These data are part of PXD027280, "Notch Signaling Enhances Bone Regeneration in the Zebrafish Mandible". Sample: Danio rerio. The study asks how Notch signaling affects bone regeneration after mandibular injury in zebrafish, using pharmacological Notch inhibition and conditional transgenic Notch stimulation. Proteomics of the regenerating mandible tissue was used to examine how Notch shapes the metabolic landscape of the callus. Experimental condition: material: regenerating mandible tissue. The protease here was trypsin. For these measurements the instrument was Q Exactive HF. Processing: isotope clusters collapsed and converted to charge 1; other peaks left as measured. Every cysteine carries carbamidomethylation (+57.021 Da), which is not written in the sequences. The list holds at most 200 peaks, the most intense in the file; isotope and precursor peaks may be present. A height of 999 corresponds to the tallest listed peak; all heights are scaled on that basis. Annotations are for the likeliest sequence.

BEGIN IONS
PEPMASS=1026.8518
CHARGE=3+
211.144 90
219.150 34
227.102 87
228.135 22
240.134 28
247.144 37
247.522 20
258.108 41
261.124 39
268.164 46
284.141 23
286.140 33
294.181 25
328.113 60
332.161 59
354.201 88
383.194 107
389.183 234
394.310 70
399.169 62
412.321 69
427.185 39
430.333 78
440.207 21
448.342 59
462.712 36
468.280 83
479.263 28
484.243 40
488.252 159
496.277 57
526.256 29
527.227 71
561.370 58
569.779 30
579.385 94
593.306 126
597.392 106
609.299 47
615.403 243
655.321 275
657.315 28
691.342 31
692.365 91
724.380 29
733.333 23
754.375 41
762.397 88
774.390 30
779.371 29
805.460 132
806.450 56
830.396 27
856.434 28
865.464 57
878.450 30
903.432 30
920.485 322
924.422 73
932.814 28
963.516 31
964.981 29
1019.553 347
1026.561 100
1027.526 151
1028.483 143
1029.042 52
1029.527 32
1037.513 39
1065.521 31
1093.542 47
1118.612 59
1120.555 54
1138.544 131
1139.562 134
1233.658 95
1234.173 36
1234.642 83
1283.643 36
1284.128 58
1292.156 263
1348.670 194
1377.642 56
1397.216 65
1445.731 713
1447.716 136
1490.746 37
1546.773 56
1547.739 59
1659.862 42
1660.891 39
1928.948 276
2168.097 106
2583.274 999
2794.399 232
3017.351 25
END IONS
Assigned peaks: 294.181 [y(2)]; 479.263 [y(4)]; 240.134 [y(4)²⁺]; 593.306 [y(5)]; 692.365 [y(6)]; 805.460 [y(7)]; 920.485 [y(8)]; 1019.553 [y(9)]; 1118.612 [y(10)]; 1233.658 [y(11)]; 1348.670 [y(12)]; 1445.731 [y(13)]; 1546.773 [y(14)]; 1659.862 [y(15)]; 1928.948 [y(18)]; 964.981 [y(18)²⁺]; 1029.042 [y(19)²⁺]; 2583.274 [y(23)]; 1292.156 [y(23)²⁺]; 1397.216 [y(25)²⁺]; 286.140 [b(3)]; 383.194 [b(4)]; 496.277 [b(5)]; 2168.097 [y(20)-NH3]; 1283.643 [y(23)-NH3²⁺]; 468.280 [a(5)]; 211.144 [int(PL)]; 227.102 [int(EP)]; 284.141 [int(PW)]; 328.113 [int(PDD)]; 399.169 [int(PWD)]; 427.185 [int(PDDV)]; 484.243 [int(PGDIT)]; 526.256 [int(PDDVV)]; 527.227 [int(PWDQ)]; 655.321 [int(PWDQK)]
Best hit: GVEPLPWDQKPGDITPDDVVDLVNQGFK, 0.99
Mods: none
Molecular formula: C139H212N34O45
Share of listed intensity explained: 56%
Bonds covered: 18 of 27
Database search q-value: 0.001
Protein: Adenosine deaminase (ada, Q6DG22)
Protein positions: 111-138